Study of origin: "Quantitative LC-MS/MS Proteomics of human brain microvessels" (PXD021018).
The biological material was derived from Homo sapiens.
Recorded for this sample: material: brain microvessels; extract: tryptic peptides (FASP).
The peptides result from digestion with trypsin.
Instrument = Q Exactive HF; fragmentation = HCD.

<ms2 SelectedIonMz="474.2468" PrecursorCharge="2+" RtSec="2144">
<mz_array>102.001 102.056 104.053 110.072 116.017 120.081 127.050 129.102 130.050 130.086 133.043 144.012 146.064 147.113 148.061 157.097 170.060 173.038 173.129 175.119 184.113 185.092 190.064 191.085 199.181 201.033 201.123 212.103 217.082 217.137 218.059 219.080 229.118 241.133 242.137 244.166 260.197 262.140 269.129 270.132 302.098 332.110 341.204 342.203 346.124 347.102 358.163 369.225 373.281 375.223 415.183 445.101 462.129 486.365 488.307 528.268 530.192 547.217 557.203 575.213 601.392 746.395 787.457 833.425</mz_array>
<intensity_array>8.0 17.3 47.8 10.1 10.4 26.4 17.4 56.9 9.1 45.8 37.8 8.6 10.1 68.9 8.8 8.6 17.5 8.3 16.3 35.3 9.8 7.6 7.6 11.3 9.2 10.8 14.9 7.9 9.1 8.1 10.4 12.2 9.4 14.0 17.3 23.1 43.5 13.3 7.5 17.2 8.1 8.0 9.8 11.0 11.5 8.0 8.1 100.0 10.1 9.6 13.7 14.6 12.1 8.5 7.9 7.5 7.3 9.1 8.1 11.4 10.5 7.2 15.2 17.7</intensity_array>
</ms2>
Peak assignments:
E immonium 102.06
y1-18 129.10
y1-17 130.09
a1 133.04
y1 147.11
a2 190.06
b2 218.06
y2 260.20
int(GED) 302.10
int(DLI) 342.20
b3 347.10
int(EDL) 358.16
y3 373.28
int(GEDL) 415.18
b4 462.13
y4 486.37
a5 547.22
b5-18 557.20
b5 575.21
y5 601.39
y7 787.46
Peptide matches:
* C[Carbamidomethyl]GEDLIIK, 99%
Modifications: carbamidomethylation on C1; Calculated mass: 946.4794 Da; Mass error: -0.3 ppm; Explained intensity: 40%; Bonds covered: 7 of 7; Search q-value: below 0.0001; Protein's organism: Homo sapiens; Measured neutral mass: 946.479 Da